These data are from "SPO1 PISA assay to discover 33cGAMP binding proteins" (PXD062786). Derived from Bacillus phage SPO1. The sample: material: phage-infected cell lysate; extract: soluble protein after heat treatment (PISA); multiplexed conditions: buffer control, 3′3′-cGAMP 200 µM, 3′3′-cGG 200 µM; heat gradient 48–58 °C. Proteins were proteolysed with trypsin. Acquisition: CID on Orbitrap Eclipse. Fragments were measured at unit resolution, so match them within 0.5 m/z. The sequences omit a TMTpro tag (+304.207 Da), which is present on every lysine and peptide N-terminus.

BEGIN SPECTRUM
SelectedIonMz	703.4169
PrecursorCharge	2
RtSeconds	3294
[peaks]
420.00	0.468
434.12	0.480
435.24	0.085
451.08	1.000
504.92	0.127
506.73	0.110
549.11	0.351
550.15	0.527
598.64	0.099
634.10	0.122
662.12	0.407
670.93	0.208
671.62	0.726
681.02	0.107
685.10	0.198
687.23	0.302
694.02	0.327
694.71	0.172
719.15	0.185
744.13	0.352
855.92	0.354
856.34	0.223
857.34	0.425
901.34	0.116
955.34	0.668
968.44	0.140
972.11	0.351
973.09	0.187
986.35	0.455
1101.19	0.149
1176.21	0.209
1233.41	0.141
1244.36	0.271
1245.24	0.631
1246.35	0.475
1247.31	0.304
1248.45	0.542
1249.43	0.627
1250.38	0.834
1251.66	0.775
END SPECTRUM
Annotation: y1 +K 451.08; y2 +V 550.15; y3 +H 687.23; y4 +G 744.13; y5 +L 857.34; y6 +E 986.35; b1 +D 420.00; b2 +E 549.11; b3 +L 662.12; b4 +G 719.15; b5 +H 856.34; b6 +V 955.34; y6-18 968.44; a3 634.10; precursor-18^2+ 694.02
Possible sequences: {"DELGHVK": 0.99}
Modified residues: only the fixed ones; Elemental formula: C50[13C]14H106N12[15N]4O18; Calculated monoisotopic mass: 1404.8222 Da; Precursor mass error: -2.1 ppm; Share of listed intensity explained: 42%; Bond coverage: 6 of 6; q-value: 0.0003; Observed mass: 1404.819 Da; Order taken from the database: none